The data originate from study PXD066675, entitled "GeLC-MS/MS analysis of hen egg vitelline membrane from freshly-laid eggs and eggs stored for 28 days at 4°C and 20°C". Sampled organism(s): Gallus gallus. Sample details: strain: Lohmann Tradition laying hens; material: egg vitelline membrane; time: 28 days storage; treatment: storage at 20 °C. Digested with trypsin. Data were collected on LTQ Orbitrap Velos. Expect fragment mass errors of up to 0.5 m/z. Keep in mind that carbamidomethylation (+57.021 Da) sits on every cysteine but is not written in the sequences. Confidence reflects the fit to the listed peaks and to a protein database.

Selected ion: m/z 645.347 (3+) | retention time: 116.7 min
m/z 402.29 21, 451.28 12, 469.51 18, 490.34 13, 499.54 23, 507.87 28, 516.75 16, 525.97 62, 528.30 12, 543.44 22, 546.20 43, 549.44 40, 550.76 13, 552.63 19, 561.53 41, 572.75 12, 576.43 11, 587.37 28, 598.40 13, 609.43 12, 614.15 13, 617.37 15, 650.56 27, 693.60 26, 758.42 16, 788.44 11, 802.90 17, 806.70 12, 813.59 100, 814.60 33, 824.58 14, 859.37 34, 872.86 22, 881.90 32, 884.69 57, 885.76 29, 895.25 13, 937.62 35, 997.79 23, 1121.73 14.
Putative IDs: {"ATSTYTQALLAYTFALAK": "good"}
PTMs: none
Molecular formula: C90H140N20O27
Matched intensity: 65%
Bond coverage: 9 of 17
Species: Gallus gallus
Observed mass: 1933.019 Da
Fragment annotation:
402.29	y4
469.51	b9^2+
499.54	y9^2+
525.97	b10^2+
549.44	y5
552.63	b11-H2O^2+
561.53	b11^2+
650.56	y6
693.60	b13^2+
813.59	y7
814.60	y7 isotope
824.58	b8
859.37	b16^2+
881.90	y16^2+
884.69	y8
885.76	y8 isotope
937.62	b9
997.79	y9
1121.73	b11